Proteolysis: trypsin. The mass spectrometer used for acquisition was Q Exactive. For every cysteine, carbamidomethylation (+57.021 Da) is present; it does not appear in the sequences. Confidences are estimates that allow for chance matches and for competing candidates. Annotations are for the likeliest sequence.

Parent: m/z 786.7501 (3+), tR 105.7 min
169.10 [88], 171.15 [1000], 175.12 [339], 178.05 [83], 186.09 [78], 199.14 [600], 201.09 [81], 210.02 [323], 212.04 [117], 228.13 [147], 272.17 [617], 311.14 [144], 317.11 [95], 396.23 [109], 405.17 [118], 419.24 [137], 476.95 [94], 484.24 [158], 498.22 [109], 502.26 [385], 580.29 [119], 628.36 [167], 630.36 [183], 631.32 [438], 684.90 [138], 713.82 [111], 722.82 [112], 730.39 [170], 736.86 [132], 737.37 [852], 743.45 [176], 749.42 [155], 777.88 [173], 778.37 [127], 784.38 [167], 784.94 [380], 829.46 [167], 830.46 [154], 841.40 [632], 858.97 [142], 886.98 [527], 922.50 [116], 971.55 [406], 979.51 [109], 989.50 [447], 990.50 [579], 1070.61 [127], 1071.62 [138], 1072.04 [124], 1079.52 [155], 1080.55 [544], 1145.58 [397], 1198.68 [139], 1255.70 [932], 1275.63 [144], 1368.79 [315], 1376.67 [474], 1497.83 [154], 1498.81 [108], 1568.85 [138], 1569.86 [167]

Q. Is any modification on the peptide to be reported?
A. No reportable modification.

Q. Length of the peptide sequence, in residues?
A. The peptide has 22 residues.

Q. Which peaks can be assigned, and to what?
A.
171.15,a2
175.12,y1
186.09,NA internal
199.14,b2
201.09,AE internal
228.13,QV internal
272.17,y2
317.11,SDN internal
405.17,GFAE internal
498.22,b5-NH3
502.26,y4
628.36,y11++
630.36,y5
684.90,y12++
743.45,y6
749.42,y13++
784.94,y14++
886.98,y16++
922.50,y17++
971.55,y8
979.51,b19++
1070.61,y9
1071.62,y9 isotope
1072.04,y20-NH3++
1080.55,y20++
1198.68,y10
1255.70,y11
1368.79,y12
1497.83,y13
1568.85,y14

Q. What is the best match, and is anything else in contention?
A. VVSDNAGFAEIGQVEVLKTEPR, confident